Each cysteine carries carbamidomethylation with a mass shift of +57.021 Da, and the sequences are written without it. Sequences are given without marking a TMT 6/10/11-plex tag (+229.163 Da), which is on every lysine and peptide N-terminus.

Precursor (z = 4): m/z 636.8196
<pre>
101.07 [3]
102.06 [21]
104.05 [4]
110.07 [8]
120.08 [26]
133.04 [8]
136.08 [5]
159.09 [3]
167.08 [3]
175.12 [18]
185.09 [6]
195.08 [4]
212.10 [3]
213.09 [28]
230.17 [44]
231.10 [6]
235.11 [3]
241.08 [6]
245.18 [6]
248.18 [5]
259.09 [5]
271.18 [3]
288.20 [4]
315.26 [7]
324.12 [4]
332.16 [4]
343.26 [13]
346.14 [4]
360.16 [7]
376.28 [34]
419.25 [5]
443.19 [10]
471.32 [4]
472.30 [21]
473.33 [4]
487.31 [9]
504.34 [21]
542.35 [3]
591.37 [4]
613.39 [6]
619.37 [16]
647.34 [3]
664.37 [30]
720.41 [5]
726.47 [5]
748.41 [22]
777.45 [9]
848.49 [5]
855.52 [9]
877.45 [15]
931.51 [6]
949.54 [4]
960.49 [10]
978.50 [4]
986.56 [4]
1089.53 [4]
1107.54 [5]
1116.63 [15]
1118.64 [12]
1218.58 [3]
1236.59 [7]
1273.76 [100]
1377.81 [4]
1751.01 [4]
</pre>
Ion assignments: 376.28 [y1 +K] | 504.34 [y2 +Q] | 664.37 [y3 +C] | 777.45 [y4 +L] | 848.49 [y5 +A] | 949.54 [y6 +T] | 343.26 [b1 +L] | 472.30 [b2 +E] | 619.37 [b3 +F] | 748.41 [b4 +E] | 877.45 [b5 +E] | 978.50 [b6 +T] | 1107.54 [b7 +E] | 1236.59 [b8 +E] | 487.31 [y2-17] | 647.34 [y3-17] | 960.49 [b6-18] | 1089.53 [b7-18] | 1218.58 [b8-18] | 315.26 [a1] | 591.37 [a3] | 720.41 [a4] | 185.09 [int(PD-28)] | 213.09 [int(PD)] | 231.10 [int(ET)] | 241.08 [int(EE-18)] | 259.09 [int(EE)] | 360.16 [int(PDF)] | 101.07 [imm. Q] | 102.06 [imm. E] | 120.08 [imm. F] | 133.04 [imm. C(cam)] | 230.17 [cleaved tag]
Top hit: LEFEETEEPDFTALCQK
How sure: confident
PTMs: only the fixed ones; Formula: C107[13C]8H176N22[15N]2O38S; Theoretical neutral mass: 2543.2507 Da; Share of listed intensity explained: 60%; Bonds covered: 14 of 16; Protein match: Retinoblastoma-associated protein (RB1, P06400); Location: 47-63; Species: Homo sapiens; Precursor neutral mass: 2543.249 Da; Stretches of unproven order: P9-F11

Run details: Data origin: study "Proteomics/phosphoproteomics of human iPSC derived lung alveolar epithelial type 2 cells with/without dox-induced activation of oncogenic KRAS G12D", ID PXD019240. The sample analysed here came from Homo sapiens. The sample: strain: iPSC line with NKX2-1 GFP and SFTPC tdTomato reporters; material: iPSC-derived alveolar epithelial type 2 cells; genotype: doxycycline-inducible KRAS G12D in AAVS1; extract: whole proteome; tmt mix: doxycycline vs vehicle. The proteins were cleaved with trypsin. Instrument used: Q Exactive HF-X. Multiply charged fragments may be listed at their singly charged m/z, since the data were charge-deconvoluted.